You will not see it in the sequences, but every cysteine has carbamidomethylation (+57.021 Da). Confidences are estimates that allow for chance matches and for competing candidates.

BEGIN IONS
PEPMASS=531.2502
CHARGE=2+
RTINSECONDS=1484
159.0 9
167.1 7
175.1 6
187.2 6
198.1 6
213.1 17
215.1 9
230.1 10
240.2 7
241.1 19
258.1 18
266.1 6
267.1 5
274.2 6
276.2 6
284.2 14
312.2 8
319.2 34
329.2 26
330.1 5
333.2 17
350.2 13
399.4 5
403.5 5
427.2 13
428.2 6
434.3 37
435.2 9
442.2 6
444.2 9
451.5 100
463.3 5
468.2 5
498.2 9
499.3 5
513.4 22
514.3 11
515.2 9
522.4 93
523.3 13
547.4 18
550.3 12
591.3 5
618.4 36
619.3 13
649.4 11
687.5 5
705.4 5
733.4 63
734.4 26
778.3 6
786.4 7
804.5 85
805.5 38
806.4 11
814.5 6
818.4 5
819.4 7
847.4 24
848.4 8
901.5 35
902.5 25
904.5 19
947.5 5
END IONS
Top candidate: CPADAITGEK, 99%
Modified residues: only the fixed ones
Molecular formula: C43H72N12O17S
Calculated mass: 1060.4859 Da
Precursor mass error: -0.1 ppm
Matched intensity: 64%
Residues the ladder does not order: E9-K10
Ion assignments: {"y2": 276.2, "y3": 333.2, "y4": 434.3, "y5": 547.4, "y5^2": 274.2, "y6": 618.4, "y7": 733.4, "y8": 804.5, "y9": 901.5, "y9^2": 451.5, "b2": 258.1, "b3": 329.2, "b4": 444.2, "b2-H2O": 240.2, "b3-NH3": 312.2, "b4-NH3": 427.2, "a2": 230.1, "p-H2O^2": 522.4, "y4+i": 435.2, "y6+i": 619.3, "y7+i": 734.4, "y8+i": 805.5, "y9+i": 902.5}

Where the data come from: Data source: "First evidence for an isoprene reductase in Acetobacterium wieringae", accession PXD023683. Sample conditions: organism: enrichment culture (Acetobacterium wieringae and Comamonas sp.); material: cells; medium: H2/bicarbonate minimal medium; treatment: isoprene; time: 10 days. The protease here was trypsin. Measured on Orbitrap Fusion Lumos (HCD). MS2 resolution: low (0.5 m/z tolerance).